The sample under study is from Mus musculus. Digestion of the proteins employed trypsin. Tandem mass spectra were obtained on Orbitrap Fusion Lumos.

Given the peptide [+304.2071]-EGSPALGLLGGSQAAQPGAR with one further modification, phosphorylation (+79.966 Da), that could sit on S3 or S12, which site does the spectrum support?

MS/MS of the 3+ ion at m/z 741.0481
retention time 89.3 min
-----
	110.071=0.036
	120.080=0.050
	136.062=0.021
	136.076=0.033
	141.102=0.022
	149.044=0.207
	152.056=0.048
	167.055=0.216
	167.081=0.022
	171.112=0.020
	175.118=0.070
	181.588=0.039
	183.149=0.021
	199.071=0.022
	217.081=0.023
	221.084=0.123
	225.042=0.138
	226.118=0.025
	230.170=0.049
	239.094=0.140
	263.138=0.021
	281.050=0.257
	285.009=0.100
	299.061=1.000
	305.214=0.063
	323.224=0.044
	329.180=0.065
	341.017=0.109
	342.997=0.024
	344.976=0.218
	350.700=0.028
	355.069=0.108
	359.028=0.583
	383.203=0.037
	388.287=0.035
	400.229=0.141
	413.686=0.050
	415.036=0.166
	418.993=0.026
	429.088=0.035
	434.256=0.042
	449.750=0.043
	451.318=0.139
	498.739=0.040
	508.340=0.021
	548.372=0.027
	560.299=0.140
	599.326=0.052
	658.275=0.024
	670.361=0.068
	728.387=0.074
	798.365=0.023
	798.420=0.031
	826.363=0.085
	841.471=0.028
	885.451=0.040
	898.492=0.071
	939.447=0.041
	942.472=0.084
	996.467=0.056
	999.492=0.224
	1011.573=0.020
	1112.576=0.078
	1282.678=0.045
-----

Looking at b5+ at 826.363, y10+ at 942.472 and y11+ at 999.492, the match is with S3, not with S12. S3 bears the modification, and the peptide is [+304.2071]-EGS[+79.9663]PALGLLGGSQAAQPGAR.

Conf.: secure
Interpreted peaks:
175.12: y1+
400.23: y4+
599.33: y6+
670.36: y7+
798.42: y8+
885.45: y9+
942.47: y10+
999.49: y11+
1112.58: y12+
1282.68: y14+
434.26: b1+
658.28: b3+
826.36: b5+
939.45: b6+
996.47: b7+
383.20: y4-NH3+
560.30: b3-H3PO4+
728.39: b5-H3PO4+
841.47: b6-H3PO4+
898.49: b7-H3PO4+
1011.57: b8-H3PO4+
798.37: a5+
226.12: internal PGA
305.21: intact tag